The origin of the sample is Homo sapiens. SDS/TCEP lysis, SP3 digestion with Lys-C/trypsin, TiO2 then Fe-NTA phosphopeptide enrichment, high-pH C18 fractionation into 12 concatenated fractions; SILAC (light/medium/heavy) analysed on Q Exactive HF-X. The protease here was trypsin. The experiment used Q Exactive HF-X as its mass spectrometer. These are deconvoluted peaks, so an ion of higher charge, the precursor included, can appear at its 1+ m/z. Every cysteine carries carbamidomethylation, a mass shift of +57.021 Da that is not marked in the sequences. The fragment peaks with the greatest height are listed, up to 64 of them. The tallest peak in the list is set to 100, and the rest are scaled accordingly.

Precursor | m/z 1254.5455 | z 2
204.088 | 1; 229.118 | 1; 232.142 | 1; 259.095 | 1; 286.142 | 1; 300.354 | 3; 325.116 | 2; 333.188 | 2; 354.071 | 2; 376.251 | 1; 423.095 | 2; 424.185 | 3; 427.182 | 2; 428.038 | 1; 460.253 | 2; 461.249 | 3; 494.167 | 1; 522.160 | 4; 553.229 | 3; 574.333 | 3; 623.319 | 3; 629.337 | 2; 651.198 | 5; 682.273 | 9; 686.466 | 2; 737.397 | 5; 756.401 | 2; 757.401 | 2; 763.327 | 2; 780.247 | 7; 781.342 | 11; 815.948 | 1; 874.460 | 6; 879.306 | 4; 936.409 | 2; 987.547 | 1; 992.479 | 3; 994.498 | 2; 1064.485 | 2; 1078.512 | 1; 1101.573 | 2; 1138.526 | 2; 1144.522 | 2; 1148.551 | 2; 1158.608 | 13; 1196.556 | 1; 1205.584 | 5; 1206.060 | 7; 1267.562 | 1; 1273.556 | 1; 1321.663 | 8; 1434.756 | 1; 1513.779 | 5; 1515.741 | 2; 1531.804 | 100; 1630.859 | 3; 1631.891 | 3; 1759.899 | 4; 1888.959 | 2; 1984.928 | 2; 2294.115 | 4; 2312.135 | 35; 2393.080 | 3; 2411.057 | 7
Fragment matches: y2 +GR at 232.142; y3 +T at 333.188; y4 +Q at 461.249; y5 +L at 574.333; y6 +Y at 737.397; y7 +H at 874.460; y8 +L at 987.547; y9 +N at 1101.573; y10 +G at 1158.608; y11 +Y at 1321.663; y12 +L at 1434.756; y13 +P at 1531.804; y14 +V at 1630.859; y14^2+ at 815.948; y15 +E at 1759.899; y16 +E at 1888.959; b3 +S[Phospho]GE at 354.071; y13-H2O at 1513.779; y13-H2O^2+ at 757.401; b4-H3PO4 at 423.095; b5-H3PO4 at 522.160; b6-H3PO4 at 651.198; b7-H3PO4 at 780.247; b8-H3PO4 at 879.306; int. VE at 229.118; int. EE at 259.095
Call: S[Phospho]GES[Phospho]VEEVPLYGNLHYLQTGR
Posterior probability: 99%
Also possible: none close
Mods: phosphorylation on S1 and phosphorylation on S4
Matched intensity: 57%
Bond coverage: 16 of 20
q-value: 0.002
Protein match: Signaling threshold-regulating transmembrane adapter 1 (SIT1, Q9Y3P8)
Order taken from the database: S1-E3, S4-V5, G20-R21